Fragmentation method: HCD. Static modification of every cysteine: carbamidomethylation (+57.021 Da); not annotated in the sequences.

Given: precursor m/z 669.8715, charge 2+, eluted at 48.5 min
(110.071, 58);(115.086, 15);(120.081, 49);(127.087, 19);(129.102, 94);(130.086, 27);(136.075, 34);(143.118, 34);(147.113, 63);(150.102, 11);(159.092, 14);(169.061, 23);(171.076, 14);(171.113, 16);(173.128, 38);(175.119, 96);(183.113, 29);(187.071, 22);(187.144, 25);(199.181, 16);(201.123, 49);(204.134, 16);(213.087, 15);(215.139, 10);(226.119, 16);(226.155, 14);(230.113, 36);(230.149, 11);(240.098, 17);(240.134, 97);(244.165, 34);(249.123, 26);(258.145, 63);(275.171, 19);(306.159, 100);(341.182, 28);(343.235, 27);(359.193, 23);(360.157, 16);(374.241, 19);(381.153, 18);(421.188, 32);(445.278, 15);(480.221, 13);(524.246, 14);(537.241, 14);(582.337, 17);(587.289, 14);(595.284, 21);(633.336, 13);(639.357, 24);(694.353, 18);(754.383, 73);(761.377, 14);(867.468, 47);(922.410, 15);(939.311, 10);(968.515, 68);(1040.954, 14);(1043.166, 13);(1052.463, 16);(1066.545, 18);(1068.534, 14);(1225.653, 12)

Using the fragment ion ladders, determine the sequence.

The precursor has m/z 669.8715 and charge 2+, which gives a neutral mass of 1337.728 Da.

Reading from the C-terminal end, the y series starts at water plus a proton (19.018):
y1 147.113: +128.095 = K
y ion 275.171: +128.058 = perhaps Q, or A + G (order unknown)
y ion 374.241: +99.070 = V
y ion 445.278: +71.037 = A
y ion 582.337: +137.059 = H
y ion 639.357: +57.020 = G
y ion 754.383: +115.026 = D
y ion 867.468: +113.085 = L/I
y ion 968.515: +101.047 = T
y ion 1225.653: +257.138 = perhaps E + K, or R + T (order unknown)
How far from the last y ion to MH+? 113.08 = L/I

b ladder (N-terminus first), start = proton (1.007):
b2 201.123: +200.116 = perhaps L/I + S, or T + V (order unknown)
b3 258.145: +57.022 = G

The complement of y 1225.653 lies 87.03 from b 201.123: S
The complement of y 968.515 lies 113.08 from b 258.145: L/I

So far the sequence reads LSGLTLDGHAV{128.058}K, with masses in place of the unread parts. Mass does not tell L from I, so L stands for either.

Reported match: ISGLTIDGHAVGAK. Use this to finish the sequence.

GA weighs 128.059, for the gap of 128.058.
The whole peptide comes to 1337.730 Da, against 1337.728 measured.

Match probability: 0.99
Fragment assignments: 240.134 b3-H2O | 129.102 y1-H2O | 754.383 y8 | 968.515 y10 | 147.113 y1 | 258.145 b3 | 110.071 imm H | 201.123 b2 | 867.468 y9 | 173.128 a2 | 183.113 b2-H2O | 130.086 y1-NH3 | 639.357 y7 | 359.193 SGLT internal | 275.171 y3 | 374.241 y4 | 381.153 DGHA internal | 582.337 y6 | 445.278 y5 | 1225.653 y13 | 230.149 a3